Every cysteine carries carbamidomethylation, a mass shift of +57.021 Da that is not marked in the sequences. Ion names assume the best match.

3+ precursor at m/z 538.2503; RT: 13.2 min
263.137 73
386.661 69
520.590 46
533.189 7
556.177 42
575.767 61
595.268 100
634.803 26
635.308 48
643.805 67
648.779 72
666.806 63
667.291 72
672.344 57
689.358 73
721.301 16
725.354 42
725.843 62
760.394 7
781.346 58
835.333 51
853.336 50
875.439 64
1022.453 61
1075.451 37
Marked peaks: b2 263.137 | y11-NH3(2+) 667.291 | y5 689.358 | y6 760.394 | b7 853.336 | y8 1022.453
Candidate: YVEAQM[+15.9949]DAYLHEK
Probability: 0.99
Lower-ranked matches: nothing close
Modifications: oxidation on M6 | Elemental formula: C71H105N17O24S | Calculated monoisotopic mass: 1611.7239 Da | Mass error: +3.2 ppm | Bond coverage: 4 of 12

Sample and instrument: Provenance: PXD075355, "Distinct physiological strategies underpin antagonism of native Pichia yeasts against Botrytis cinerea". Organisms in this study: Pichia kudriavzevii and Pichia kluyveri. The sample: material: cells from culture; treatment: mono-culture. Peptides were produced with trypsin as the protease. The experiment used timsTOF Pro as its mass spectrometer.